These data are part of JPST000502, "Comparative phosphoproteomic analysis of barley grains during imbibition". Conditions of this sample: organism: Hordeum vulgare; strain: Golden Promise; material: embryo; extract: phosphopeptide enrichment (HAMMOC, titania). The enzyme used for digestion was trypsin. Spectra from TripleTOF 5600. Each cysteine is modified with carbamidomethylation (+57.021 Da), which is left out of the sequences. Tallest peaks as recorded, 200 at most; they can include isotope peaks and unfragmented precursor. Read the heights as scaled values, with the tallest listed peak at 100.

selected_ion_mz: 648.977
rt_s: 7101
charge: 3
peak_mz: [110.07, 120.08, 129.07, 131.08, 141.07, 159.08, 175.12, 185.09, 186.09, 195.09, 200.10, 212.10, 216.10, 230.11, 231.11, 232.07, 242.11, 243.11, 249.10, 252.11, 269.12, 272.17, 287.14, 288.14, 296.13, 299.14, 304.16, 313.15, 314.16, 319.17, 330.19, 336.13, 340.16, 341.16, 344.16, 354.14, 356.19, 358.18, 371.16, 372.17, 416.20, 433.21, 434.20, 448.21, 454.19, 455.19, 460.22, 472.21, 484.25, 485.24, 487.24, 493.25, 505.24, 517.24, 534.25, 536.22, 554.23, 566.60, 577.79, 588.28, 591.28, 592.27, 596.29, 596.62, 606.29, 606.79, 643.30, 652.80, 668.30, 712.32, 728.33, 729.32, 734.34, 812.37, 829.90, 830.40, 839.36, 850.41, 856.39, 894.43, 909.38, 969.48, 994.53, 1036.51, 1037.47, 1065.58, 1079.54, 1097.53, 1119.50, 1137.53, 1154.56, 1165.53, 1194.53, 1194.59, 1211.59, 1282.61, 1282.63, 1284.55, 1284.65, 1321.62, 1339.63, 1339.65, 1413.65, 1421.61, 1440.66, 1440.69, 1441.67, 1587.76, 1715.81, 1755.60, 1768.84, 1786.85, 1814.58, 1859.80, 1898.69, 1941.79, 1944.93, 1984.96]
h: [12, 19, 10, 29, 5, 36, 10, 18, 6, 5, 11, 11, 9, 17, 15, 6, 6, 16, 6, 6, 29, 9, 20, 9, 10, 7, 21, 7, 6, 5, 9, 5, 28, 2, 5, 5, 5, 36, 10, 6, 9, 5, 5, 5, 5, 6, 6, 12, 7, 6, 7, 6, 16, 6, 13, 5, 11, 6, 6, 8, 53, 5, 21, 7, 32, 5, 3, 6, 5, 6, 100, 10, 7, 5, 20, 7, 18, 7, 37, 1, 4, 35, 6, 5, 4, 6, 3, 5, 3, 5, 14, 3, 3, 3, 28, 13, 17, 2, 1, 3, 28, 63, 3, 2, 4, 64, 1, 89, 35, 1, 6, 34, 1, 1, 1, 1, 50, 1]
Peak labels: immonium H = 110.07, immonium F = 120.08, int AG = 129.07, a2 = 131.08, b2-H2O = 141.07, b2 = 159.08, y1 = 175.12, int GQ = 186.09, int AAG = 200.10, b3-H2O = 212.10, b3 = 230.11, int GGQ = 243.11, b4-H2O = 269.12, b4 = 287.14, b4 iso1 = 288.14, y5^2 = 296.13, y2 = 304.16, b5-H2O = 340.16, b5-H2O iso1 = 341.16, b5 = 358.18, y3 = 433.21, y8^2 = 485.24, b6-H2O = 487.24, b6 = 505.24, y4 = 534.25, y10^2 = 577.79, b7-H2O = 588.28, y5 = 591.28, y18^3 = 596.29, y18^3 iso1 = 596.62, b7 = 606.29, precursor-NH3^3 = 643.30, y14-NH3^2 = 712.32, y6 = 728.33, b9 = 734.34, b18-H2O^2 = 812.37, y16^2 = 829.90, y16^2 iso1 = 830.40, y7-NH3 = 839.36, y7 = 856.39, y8 = 969.48, y9-H2O = 1079.54, y9 = 1097.53, y10-NH3 = 1137.53, y10 = 1154.56, y11 = 1211.59, y12 = 1282.61, y13-H2O = 1321.62, y13 = 1339.63, y14 = 1440.69, y15 = 1587.76, y17 = 1715.81, y18-H2O = 1768.84, y18 = 1786.85, precursor = 1944.93
Proposed peptide: SAAGAFTGAGGQLQHGTEER
Confidence: 0.99
Alternative assignments: none
Molecular formula: C80H125N27O30
Intensity explained: 73%